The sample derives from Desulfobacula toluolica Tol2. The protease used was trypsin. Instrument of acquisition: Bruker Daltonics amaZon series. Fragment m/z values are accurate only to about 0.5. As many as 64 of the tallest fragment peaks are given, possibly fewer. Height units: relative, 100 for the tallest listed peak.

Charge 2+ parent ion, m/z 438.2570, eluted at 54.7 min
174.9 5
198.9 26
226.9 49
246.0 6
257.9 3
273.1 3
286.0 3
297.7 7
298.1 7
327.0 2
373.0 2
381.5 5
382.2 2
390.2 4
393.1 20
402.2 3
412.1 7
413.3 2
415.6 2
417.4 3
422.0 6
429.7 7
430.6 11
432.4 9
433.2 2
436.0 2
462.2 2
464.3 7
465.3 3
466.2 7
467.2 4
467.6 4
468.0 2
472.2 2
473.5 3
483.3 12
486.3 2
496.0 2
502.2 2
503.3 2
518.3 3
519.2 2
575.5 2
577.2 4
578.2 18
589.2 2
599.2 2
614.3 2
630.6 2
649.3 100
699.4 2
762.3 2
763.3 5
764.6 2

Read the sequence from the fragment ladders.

The precursor is at m/z 438.2570, its charge is 2+, and its neutral mass is 874.499 Da.

y ladder as read from the C-terminus, with water plus a proton (19.018) as the base:
y2 246.0: +227.0 = possibly A + R, or K/Q + V, or L/I + N
y3 393.1: +147.1 = F
y5 578.2: +185.1 = possibly A + N, or G + K/Q
y6 649.3: +71.1 = A
y7 762.3: +113.0 = L/I
Interval from the last y ion to the full peptide (MH+): 113.2 = L/I

Here is the b series, read from the N-terminus and starting from a proton (1.007):
b2 226.9: +225.9 = possibly E + P, or L/I + L/I
b3 298.1: +71.2 = A
b4 412.1: +114.0 = N
b5 483.3: +71.2 = A
Subtracting water and the last b ion from MH+: 374.2 = a gap (residues unknown)

These steps get as far as LLANAF<227.0>, leaving the gaps open. Any L could be I.

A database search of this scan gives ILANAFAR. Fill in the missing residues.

227.0 Da is AR, whose residues add up to 227.138.
Its calculated mass is 874.502 Da, and the precursor gives 874.499.

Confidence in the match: 0.99
Peaks accounted for: 246.0: y2, 393.1: y3, 578.2: y5, 649.3: y6, 762.3: y7, 226.9: b2, 298.1: b3, 412.1: b4, 483.3: b5, 466.2: b5-NH3, 413.3: b4 isotope